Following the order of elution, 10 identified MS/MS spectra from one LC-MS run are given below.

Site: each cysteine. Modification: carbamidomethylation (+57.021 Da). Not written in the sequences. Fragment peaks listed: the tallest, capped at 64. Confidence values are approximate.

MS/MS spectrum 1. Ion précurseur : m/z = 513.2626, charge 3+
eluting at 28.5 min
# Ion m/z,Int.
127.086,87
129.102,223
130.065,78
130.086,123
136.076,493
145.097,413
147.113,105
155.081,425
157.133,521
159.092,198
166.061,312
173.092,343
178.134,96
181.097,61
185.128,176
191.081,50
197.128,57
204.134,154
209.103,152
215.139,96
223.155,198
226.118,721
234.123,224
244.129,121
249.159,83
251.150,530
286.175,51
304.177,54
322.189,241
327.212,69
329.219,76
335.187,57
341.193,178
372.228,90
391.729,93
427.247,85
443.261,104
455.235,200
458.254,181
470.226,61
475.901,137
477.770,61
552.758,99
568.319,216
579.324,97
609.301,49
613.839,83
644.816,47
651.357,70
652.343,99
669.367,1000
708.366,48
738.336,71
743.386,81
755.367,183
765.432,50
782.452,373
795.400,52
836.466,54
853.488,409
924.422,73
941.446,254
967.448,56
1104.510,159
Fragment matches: 147.113 -> y1, 579.324 -> y4, 708.366 -> y5, 795.400 -> y6, 967.448 -> y8, 327.212 -> b3, 458.254 -> b4, 286.175 -> b5(2+), 743.386 -> b7, 129.102 -> y1-H2O, 130.086 -> y1-NH3, 941.446 -> b9-H2O
Putative peptide: RGIMLGDSEEFRK - 90%
Elemental formula: C65H108N20O21S
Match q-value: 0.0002

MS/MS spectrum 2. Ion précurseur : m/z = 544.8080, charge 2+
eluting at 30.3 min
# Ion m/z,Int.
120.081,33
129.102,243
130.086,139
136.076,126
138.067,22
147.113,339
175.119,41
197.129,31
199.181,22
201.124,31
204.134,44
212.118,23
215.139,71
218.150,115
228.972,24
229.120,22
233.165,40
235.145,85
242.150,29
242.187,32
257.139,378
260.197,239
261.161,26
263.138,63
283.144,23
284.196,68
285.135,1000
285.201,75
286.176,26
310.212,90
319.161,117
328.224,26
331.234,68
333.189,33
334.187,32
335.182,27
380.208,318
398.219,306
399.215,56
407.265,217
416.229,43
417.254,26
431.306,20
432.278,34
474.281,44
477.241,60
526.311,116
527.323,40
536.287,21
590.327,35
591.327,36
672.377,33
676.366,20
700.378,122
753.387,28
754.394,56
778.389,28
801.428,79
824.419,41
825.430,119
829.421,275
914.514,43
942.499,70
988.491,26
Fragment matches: 147.113 -> y1, 260.197 -> y2, 474.281 -> b4, 286.176 -> b5(2+), 700.378 -> b6, 829.421 -> b7, 942.499 -> b8, 129.102 -> y1-H2O, 130.086 -> y1-NH3, 242.187 -> y2-H2O, 801.428 -> a7, 914.514 -> a8, 120.081 -> imm. F
Putative peptide: RIFGPEEIK - 99%
Elemental formula: C50H81N13O14
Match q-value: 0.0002

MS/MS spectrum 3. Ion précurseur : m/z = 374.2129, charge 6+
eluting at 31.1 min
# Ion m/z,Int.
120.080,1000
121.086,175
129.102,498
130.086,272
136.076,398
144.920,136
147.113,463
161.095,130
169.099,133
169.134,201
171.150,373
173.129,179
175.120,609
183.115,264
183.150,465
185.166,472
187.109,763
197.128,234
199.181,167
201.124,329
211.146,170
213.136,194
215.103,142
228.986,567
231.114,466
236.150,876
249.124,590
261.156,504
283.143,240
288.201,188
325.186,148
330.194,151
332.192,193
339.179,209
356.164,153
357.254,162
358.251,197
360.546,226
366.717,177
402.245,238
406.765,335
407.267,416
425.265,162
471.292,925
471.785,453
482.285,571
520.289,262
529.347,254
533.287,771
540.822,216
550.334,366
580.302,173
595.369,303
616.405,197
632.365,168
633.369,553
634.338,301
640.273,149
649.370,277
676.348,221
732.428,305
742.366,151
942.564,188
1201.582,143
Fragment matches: 175.120 -> y1, 288.201 -> y2, 425.265 -> y3, 213.136 -> y3(2+), 482.285 -> y4, 595.369 -> y5, 732.428 -> y6, 366.717 -> y6(2+), 942.564 -> y8, 471.785 -> y8(2+), 360.546 -> y9(3+), 185.166 -> a2
Putative peptide: IVVEHTSANPIHPLHIGHLR - 90%
Elemental formula: C101H162N32O26
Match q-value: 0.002

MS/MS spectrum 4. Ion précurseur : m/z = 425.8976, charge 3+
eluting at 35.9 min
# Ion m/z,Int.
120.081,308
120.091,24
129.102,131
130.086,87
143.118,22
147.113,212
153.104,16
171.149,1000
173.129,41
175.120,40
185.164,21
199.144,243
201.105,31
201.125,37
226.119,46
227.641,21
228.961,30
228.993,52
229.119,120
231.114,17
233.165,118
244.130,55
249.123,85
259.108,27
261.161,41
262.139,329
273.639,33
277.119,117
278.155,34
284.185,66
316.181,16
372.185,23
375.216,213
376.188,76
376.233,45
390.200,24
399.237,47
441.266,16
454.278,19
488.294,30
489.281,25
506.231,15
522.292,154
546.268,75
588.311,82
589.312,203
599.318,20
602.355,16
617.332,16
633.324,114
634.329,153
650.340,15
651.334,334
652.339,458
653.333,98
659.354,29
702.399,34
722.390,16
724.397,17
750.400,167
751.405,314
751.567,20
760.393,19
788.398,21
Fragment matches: 147.113 -> y1, 278.155 -> y2, 488.294 -> y4, 617.332 -> y5, 399.237 -> b3, 546.268 -> b4, 273.639 -> b4(2+), 659.354 -> b5, 788.398 -> b6, 129.102 -> y1-H2O, 130.086 -> y1-NH3, 599.318 -> y5-H2O, 724.397 -> b6-CH4SO
Putative peptide: LREM(ox)IELPMK - 90%
Elemental formula: C55H98N14O16S2
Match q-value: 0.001

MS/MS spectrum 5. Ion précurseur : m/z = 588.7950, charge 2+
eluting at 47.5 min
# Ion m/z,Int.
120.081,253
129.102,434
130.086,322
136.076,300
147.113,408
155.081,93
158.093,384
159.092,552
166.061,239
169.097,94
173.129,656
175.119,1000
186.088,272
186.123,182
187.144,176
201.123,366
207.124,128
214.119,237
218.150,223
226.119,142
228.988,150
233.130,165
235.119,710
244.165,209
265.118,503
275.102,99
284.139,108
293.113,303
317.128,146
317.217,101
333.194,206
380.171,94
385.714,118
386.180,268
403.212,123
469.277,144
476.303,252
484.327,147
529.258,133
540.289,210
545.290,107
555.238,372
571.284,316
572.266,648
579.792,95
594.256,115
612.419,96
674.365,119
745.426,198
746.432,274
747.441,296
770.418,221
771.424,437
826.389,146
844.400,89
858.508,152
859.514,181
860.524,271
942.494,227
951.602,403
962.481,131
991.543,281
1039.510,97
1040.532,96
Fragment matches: 147.113 -> y1, 333.194 -> y2, 235.119 -> b2, 844.400 -> b7, 129.102 -> y1-H2O, 130.086 -> y1-NH3, 380.171 -> b3-H2O, 826.389 -> b7-H2O, 207.124 -> a2, 579.792 -> precursor-H2O(2+), 594.256 -> internal PYDFA, 120.081 -> imm. F, 136.076 -> imm. Y, 159.092 -> imm. W
Putative peptide: HPYDFALWK - 99%
Elemental formula: C59H77N13O13
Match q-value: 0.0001

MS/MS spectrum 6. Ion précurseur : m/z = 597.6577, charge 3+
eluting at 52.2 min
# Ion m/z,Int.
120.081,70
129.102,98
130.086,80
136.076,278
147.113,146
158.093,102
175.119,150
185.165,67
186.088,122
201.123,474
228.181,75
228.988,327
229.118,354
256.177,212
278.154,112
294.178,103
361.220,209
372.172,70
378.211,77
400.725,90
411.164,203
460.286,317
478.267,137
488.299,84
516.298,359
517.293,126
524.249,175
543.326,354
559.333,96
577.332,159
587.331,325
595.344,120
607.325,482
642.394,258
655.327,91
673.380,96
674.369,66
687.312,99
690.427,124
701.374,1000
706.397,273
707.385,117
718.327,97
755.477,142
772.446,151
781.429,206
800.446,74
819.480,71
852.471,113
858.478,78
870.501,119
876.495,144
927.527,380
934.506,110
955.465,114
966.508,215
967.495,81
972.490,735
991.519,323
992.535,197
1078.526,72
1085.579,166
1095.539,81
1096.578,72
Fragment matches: 175.119 -> y1, 361.220 -> y3, 460.286 -> y4, 607.325 -> y5, 706.397 -> y6, 819.480 -> y7, 934.506 -> y8, 991.519 -> y9, 256.177 -> b2, 516.298 -> b4, 587.331 -> b5, 701.374 -> b6, 800.446 -> b7, 400.725 -> b7(2+), 972.490 -> b9, 1085.579 -> b10, 158.093 -> y1-NH3, 543.326 -> y5-CH4SO, 642.394 -> y6-CH4SO, 755.477 -> y7-CH4SO, 870.501 -> y8-CH4SO, 927.527 -> y9-CH4SO, 955.465 -> b9-NH3, 228.181 -> a2, 488.299 -> a4, 559.333 -> a5, 673.380 -> a6, 772.446 -> a7, 186.088 -> internal AN, 201.123 -> internal DL-CO, 229.118 -> internal DL, 136.076 -> imm. Y
Putative peptide: RVPYANVGDLVM(ox)VSVR - 99%
Elemental formula: C78H131N23O23S
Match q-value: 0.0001
Apparently also in the isolation window: SDHALYTQGELVSLMK, 3+, precursor 597.97. Ions: 147.113 -> y1, 278.154 -> y2, 411.164 -> b4, 524.249 -> b5, 687.312 -> b6, 690.427 -> y6

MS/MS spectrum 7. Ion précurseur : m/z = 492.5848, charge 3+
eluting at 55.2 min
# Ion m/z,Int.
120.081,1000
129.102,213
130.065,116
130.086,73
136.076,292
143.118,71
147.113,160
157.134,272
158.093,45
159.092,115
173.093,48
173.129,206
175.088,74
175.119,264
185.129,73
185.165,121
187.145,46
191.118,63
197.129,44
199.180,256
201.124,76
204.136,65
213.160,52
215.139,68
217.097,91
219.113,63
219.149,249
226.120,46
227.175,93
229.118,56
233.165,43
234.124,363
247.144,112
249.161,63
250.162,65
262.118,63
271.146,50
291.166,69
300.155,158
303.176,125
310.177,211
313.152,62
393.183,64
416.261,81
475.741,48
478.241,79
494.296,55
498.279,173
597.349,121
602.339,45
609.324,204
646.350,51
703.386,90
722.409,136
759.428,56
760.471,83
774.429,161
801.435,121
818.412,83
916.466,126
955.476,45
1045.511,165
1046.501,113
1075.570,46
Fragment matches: 175.119 -> y1, 303.176 -> y3, 416.261 -> y4, 602.339 -> y5, 703.386 -> y6, 818.412 -> y7, 955.476 -> y8, 478.241 -> y8(2+), 227.175 -> b2, 158.093 -> y1-NH3, 199.180 -> a2, 120.081 -> imm. F, 159.092 -> imm. W
Putative peptide: LLM(ox)FHDTWIAGR - 99%
Elemental formula: C68H102N18O17S
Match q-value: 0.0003

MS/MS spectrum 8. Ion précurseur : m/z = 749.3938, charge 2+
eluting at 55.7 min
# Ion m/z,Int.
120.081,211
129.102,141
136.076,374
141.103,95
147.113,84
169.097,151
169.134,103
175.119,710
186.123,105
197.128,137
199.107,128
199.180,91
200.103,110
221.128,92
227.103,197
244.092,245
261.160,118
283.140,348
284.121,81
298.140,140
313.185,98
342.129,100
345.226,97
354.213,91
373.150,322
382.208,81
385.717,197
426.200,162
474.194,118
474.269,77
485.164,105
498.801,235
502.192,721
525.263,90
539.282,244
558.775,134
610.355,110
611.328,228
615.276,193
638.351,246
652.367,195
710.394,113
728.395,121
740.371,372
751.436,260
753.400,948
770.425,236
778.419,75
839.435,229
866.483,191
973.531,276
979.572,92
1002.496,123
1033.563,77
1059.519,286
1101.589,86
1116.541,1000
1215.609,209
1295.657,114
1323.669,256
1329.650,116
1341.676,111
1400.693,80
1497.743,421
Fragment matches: 175.119 -> y1, 770.425 -> y6, 385.717 -> y6(2+), 498.801 -> y8(2+), 373.150 -> b3, 502.192 -> b4, 615.276 -> b5, 1323.669 -> b11, 753.400 -> y6-NH3, 866.483 -> y7-NH3, 979.572 -> y8-NH3, 485.164 -> b4-NH3, 539.282 -> b9-H2O(2+), 474.194 -> a4, 120.081 -> imm. F
Putative peptide: (pyro)-QFNELIPNRVER - 90%
Elemental formula: C66H104N20O20
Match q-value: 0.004
Apparently also in the isolation window: VPEAQLIPANVGGYVEHEGIR, 3+, precursor 750.06. Ions: 197.128 -> b2, 345.226 -> y3, 474.269 -> y4, 525.263 -> b5, 611.328 -> y5, 638.351 -> b6, 740.371 -> y6, 751.436 -> b7, 839.435 -> y7, 1002.496 -> y8, 1033.563 -> b10, 1059.519 -> y9, 1116.541 -> y10, 1215.609 -> y11, 1329.650 -> y12, 1400.693 -> y13, 1497.743 -> y14

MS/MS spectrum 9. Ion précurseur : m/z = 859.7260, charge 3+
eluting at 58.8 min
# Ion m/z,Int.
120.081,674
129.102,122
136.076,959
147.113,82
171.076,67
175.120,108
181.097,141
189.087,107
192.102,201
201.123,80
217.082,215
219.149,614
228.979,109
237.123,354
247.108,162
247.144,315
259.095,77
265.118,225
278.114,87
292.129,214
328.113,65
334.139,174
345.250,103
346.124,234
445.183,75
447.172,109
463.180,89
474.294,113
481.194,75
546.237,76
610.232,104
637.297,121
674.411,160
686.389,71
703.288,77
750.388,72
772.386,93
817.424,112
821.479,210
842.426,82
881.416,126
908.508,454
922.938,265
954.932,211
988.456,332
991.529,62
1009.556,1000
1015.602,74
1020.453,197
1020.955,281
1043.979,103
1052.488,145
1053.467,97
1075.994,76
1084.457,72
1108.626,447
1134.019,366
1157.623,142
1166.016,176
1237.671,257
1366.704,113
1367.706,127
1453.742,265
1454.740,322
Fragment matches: 175.120 -> y1, 637.297 -> y5, 750.388 -> y6, 881.416 -> y7, 954.932 -> y16(2+), 1020.453 -> y17(2+), 1166.016 -> y19(2+), 247.144 -> b2, 817.424 -> y7-CH4SO, 922.938 -> y16-CH4SO(2+), 988.456 -> y17-CH4SO(2+), 1134.019 -> y19-CH4SO(2+), 219.149 -> a2, 120.081 -> imm. F, 136.076 -> imm. Y, 1020.955 -> y17(2+) isotope
Putative peptide: FVYQMGEDRPMENVMLSEVM(ox)R - 90%
Elemental formula: C109H173N29O35S4
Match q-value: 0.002

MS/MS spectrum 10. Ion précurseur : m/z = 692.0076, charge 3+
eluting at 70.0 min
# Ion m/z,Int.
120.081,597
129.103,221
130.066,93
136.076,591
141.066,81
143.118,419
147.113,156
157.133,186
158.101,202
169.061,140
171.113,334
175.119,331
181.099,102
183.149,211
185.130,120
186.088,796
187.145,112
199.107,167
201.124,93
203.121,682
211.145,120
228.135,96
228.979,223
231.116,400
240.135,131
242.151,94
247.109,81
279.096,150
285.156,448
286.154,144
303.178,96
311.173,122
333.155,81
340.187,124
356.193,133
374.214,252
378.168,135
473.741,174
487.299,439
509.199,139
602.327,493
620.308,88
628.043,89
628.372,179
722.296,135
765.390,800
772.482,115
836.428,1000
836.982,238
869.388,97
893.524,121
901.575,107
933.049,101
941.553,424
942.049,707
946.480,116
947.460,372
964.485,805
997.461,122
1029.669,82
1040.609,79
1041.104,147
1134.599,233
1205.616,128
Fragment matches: 175.119 -> y1, 303.178 -> y2, 374.214 -> y3, 487.299 -> y4, 602.327 -> y5, 765.390 -> y6, 836.428 -> y7, 964.485 -> y8, 1134.599 -> y10, 231.116 -> b2, 869.388 -> b8, 286.154 -> y2-NH3, 946.480 -> y8-H2O, 947.460 -> y8-NH3, 473.741 -> y8-H2O(2+), 203.121 -> a2, 143.118 -> internal GI-CO, 157.133 -> internal LA-CO, 171.113 -> internal GI, 185.130 -> internal LA, 242.151 -> internal IQ, 279.096 -> internal YD, 333.155 -> internal GGFA, 378.168 -> internal VYD, 120.081 -> imm. F, 136.076 -> imm. Y
Putative peptide: MVYDVGGFAGIQAYDLAQR - 99%
Elemental formula: C93H140N24O28S
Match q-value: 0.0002

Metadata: Sample conditions: organism: Metallosphaera javensis; material: whole cells; treatment: none (host monoculture). Proteolytic enzyme: trypsin. Data were collected with HCD fragmentation on Orbitrap Exploris 480.